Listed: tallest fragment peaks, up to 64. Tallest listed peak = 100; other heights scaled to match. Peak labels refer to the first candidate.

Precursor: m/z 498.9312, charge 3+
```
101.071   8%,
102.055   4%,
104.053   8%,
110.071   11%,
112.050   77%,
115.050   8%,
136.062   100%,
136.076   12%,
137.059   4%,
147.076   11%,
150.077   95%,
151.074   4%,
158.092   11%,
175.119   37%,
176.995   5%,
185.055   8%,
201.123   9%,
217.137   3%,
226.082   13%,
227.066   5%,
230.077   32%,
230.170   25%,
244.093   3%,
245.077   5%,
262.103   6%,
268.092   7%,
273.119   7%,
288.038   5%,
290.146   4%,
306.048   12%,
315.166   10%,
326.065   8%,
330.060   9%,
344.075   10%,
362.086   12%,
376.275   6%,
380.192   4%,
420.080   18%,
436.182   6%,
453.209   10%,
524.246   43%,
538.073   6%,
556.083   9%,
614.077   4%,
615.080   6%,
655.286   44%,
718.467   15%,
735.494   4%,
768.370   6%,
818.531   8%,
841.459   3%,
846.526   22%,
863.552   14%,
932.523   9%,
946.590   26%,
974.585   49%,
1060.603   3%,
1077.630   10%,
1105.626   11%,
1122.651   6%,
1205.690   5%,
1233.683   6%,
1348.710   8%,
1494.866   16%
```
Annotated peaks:
974.585 b4
946.590 a4
230.170 cleaved tag
846.526 b3
718.467 b2
147.076 y1
1105.626 b5
1077.630 a5
104.053 imm M
818.531 a3
101.071 imm Q
1348.710 b7
262.103 y2
1233.683 b6
1205.690 a6
245.077 y2-NH3
244.093 y2-H2O
Sequences that fit:
1. [TMT6plex]-MK[TMT6plex]QQMQDQ: 99%
Chemical formula: C56[13C]8H109N15[15N]2O19S2
Mass error: -1.2 ppm
Matched intensity: 24%
Protein match: Septin-5 (SEPTIN5, Q99719)
Species: Homo sapiens
Observed mass: 1493.772 Da
Residues the ladder does not order: M1-K2

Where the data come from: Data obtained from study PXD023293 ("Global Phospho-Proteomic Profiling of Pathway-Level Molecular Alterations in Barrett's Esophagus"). Organism of origin: Homo sapiens. Recorded for this sample: material: esophageal biopsy; multiplexed: Barrett's esophagus, paired adjacent normal and non-Barrett's control biopsies. Digestion was done with trypsin. Instrument: Q Exactive HF-X. Charge deconvolution was applied to those fragments whose charge was readable.